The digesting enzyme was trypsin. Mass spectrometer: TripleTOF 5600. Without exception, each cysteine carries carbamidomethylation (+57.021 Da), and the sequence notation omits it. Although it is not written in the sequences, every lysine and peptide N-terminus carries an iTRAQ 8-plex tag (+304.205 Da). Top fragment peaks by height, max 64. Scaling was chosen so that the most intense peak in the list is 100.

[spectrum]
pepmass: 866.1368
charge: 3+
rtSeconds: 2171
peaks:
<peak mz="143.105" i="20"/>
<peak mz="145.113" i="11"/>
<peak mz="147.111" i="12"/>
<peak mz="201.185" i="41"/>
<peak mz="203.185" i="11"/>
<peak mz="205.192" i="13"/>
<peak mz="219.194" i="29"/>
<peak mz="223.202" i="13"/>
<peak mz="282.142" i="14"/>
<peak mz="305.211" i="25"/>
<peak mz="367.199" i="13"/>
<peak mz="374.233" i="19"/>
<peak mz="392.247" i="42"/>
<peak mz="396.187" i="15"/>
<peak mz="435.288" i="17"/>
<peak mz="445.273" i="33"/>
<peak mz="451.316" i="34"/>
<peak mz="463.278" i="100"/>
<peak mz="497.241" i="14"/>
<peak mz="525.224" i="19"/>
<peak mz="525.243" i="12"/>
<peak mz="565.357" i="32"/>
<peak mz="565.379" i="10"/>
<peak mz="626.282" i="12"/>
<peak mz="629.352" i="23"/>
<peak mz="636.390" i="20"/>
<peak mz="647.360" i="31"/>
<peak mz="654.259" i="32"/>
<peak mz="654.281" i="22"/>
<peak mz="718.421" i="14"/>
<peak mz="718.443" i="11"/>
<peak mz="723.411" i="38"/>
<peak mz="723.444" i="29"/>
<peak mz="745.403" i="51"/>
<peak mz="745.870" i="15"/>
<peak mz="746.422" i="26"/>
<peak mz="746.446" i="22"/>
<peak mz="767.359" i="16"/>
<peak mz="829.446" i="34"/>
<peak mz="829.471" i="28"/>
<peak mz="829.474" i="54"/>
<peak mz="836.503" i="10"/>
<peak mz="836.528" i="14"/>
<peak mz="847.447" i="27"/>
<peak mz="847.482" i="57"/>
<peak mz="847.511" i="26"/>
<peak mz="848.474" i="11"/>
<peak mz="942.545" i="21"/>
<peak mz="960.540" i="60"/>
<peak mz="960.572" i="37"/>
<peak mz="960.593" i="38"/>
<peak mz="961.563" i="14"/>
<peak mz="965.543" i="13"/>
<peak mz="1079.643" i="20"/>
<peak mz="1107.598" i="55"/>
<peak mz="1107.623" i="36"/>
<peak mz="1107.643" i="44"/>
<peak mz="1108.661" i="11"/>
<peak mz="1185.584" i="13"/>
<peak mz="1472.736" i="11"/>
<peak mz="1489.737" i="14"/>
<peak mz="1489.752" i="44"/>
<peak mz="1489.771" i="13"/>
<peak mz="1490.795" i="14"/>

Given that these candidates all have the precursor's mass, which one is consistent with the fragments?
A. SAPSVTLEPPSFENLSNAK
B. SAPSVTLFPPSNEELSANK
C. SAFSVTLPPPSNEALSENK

It's B: SAPSVTLFPPSNEELSANK.

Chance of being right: 99%
Identified fragments:
mz,ion
282.142,internal PPS
305.211,tag ion
392.247,b1
396.187,internal PPSN
435.288,a2
445.273,b2-H2O
451.316,y1
463.278,b2
565.357,y2
629.352,b4-H2O
636.390,y3
647.360,b4
718.443,a5
723.444,y4
745.403,y11²⁺
746.446,b5
829.471,b6-H2O
836.503,y5
847.482,b6
942.545,b7-H2O
960.572,b7
965.543,y6
1079.643,a8
1107.643,b8
1472.736,y11-NH3
1489.771,y11